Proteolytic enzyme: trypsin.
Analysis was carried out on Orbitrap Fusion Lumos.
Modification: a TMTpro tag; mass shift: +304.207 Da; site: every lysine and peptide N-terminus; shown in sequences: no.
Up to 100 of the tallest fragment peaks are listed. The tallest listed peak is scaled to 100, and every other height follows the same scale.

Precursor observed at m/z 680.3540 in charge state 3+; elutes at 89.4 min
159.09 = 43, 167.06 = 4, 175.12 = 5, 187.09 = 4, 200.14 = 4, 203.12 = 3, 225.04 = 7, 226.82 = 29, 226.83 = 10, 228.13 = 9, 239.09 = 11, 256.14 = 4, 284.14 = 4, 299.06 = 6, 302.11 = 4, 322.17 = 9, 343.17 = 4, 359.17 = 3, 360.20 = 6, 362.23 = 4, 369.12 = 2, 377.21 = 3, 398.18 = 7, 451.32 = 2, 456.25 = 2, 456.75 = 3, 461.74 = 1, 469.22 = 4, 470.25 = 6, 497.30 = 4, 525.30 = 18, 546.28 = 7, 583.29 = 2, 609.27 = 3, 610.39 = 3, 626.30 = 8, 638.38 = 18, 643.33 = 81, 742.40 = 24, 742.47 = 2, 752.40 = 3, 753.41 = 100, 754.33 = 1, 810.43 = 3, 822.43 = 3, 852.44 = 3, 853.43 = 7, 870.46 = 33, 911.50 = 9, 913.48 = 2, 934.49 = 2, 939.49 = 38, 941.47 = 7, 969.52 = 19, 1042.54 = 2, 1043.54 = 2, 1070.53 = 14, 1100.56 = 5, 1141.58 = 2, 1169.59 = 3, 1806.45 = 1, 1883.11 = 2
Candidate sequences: {"GYIDWMVQVPWNAR": "99%"}
Formula: C89[13C]7H140N22[15N]2O23S
Calculated mass: 2038.0419 Da
Precursor mass error: -0.9 ppm
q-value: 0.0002
Measured neutral mass: 2038.040 Da
Order not shown by the fragments: N12-A13
Assignments: b4 = 753.41 | y5 = 643.33 | imm W = 159.09 | b5 = 939.49 | y7 = 870.46 | y6 = 742.40 | y8 = 969.52 | b2 = 525.30 | b3 = 638.38 | b6 = 1070.53 | internal VQ = 228.13 | y5^2 = 322.17 | a5 = 911.50 | y5-NH3 = 626.30 | y7-NH3 = 853.43 | internal PWN = 398.18 | y4 = 546.28 | y3 = 360.20 | y1 = 175.12 | y9 = 1100.56 | internal PW = 284.14 | a2 = 497.30 | internal PWNA = 469.22 | y3-NH3 = 343.17 | b1 = 362.23 | internal VQ-CO = 200.14 | internal DW = 302.11 | internal PW-CO = 256.14 | b7 = 1169.59 | internal MVQ = 359.17 | a3 = 610.39